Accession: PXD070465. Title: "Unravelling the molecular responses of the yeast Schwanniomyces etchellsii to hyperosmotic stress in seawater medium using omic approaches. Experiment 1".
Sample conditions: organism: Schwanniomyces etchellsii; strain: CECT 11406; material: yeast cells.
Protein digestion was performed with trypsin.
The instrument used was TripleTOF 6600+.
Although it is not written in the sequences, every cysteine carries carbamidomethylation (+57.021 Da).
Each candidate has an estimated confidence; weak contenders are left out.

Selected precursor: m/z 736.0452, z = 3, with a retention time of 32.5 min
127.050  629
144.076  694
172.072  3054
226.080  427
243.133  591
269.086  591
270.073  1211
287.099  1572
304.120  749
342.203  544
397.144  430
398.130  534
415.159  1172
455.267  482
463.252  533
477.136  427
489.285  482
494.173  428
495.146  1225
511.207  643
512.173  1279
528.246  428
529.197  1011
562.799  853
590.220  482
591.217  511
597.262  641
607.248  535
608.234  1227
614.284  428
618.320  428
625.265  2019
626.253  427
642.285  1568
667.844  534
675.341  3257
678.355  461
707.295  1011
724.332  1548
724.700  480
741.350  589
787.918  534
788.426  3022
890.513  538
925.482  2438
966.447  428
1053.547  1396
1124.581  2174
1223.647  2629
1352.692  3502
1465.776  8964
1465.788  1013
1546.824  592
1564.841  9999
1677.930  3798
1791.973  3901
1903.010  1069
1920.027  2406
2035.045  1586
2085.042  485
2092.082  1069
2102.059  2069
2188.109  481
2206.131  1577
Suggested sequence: NGDQNLVLEVAQHLGENTVR 99%
Chemical formula: C92H152N30O33
Monoisotopic mass: 2205.1138 Da
Error: -0.0 ppm
Explained intensity: 81%
Bond coverage: 15 of 19
Neutral mass: 2205.114 Da
Residues the ladder does not order: E16-R20
Ion assignments: a2 144.08 | b2 172.07 | internal LE 243.13 | b3-18 269.09 | b3-17 270.07 | b3 287.10 | internal VLE 342.20 | b4-18 397.14 | b4-17 398.13 | b4 415.16 | b5-17 512.17 | b5 529.20 | y10^2 562.80 | y5 618.32 | b6-17 625.27 | b6 642.29 | y12-18^2 667.84 | y6 675.34 | b7-17 724.33 | b7 741.35 | y7 788.43 | y8 925.48 | b9-17 966.45 | y9 1053.55 | y10 1124.58 | y11 1223.65 | y12 1352.69 | y13 1465.78 | y14-18 1546.82 | y14 1564.84 | y15 1677.93 | y16 1791.97 | y17-17 1903.01 | y17 1920.03 | y18 2035.05 | y19 2092.08 | prec 2206.13